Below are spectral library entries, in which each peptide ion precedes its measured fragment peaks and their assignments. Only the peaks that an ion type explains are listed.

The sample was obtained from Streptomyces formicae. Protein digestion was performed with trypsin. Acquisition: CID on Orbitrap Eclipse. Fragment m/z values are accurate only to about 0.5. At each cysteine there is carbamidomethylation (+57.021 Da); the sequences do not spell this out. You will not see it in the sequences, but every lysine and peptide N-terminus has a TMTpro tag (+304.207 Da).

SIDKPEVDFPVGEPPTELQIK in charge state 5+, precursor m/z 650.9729
451.3 100 y1
452.3 17 y1 isotope
526.8 28 b4²⁺
547.3 24 y2-NH3
564.4 42 y2
565.3 9 y2 isotope
615.4 21 y8²⁺
675.4 10 y3-NH3
692.5 8 y3
708.4 18 y10²⁺
746.9 41 b8²⁺
757.9 7 y11²⁺
806.4 26 y12²⁺
820.4 76 b9²⁺
1011.5 28 b13²⁺
Confidence in the match: confident

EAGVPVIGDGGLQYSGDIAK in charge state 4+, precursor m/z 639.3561
451.2 100 y1
522.3 88 y2
562.3 4 b3
661.4 56 b4
662.4 30 b4 isotope
678.9 32 y10²⁺
685.4 8 b12²⁺
764.9 8 y12²⁺
793.4 22 y13²⁺
857.5 14 b6
858.5 9 b6 isotope
960.9 15 b17²⁺
970.6 5 b7
Confidence in the match: confident

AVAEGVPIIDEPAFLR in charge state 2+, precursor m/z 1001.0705
376.2 15 b1
418.3 4 y3-NH3
475.3 23 b2
546.3 11 b3
547.3 5 b3 isotope
603.4 35 y5
647.4 6 a4
675.4 25 b4
676.3 12 b4 isotope
732.4 85 y6 or b5
803.5 17 a6
831.5 100 b6
832.5 66 b6 isotope
847.4 4 y7
1041.7 8 b8
1170.6 56 y10
1269.7 40 y11
1326.7 12 y12
1398.7 10 b11
1526.8 10 y14
Confidence in the match: confident

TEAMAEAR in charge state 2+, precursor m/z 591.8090
175.0 4 y1
229.1 3 y2-NH3
246.1 43 y2
406.2 5 b1
446.3 3 y4
535.4 13 b2
582.8 32 precursor-H2O²⁺
606.4 7 b3
648.3 12 y6
737.4 11 b4
777.4 6 y7
808.5 15 b5
909.5 4 a6
937.5 100 b6
938.3 7 b6 isotope
1008.5 17 b7
1009.4 2 b7 isotope
Confidence in the match: confident

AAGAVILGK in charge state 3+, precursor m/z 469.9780
311.2 7 y3²⁺
337.7 3 b5²⁺
367.7 3 y4²⁺
394.2 39 b6²⁺
450.8 100 b7²⁺
451.3 35 y1
479.3 6 b8²⁺
508.3 69 y2
509.4 11 y2 isotope
621.4 10 y3
622.4 2 y3 isotope
674.4 8 b5
675.4 2 b5 isotope
787.4 7 b6
788.5 2 b6 isotope
Confidence in the match: probable

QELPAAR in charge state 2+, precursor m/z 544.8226
175.1 11 y1
229.1 5 y2-NH3
397.2 22 y4-NH3
398.2 1 y4-NH3 isotope
414.3 20 y4
433.3 26 b1
527.2 100 y5
528.2 6 y5 isotope
534.3 6 a2
535.8 33 precursor-H2O²⁺
562.3 77 b2
563.2 3 b2 isotope
647.5 6 a3
656.4 23 y6
657.2 3 y6 isotope
675.4 69 b3
772.5 2 b4
843.5 18 b5
844.5 2 b5 isotope
886.5 2 a6
914.5 42 b6
915.5 4 b6 isotope
Confidence in the match: confident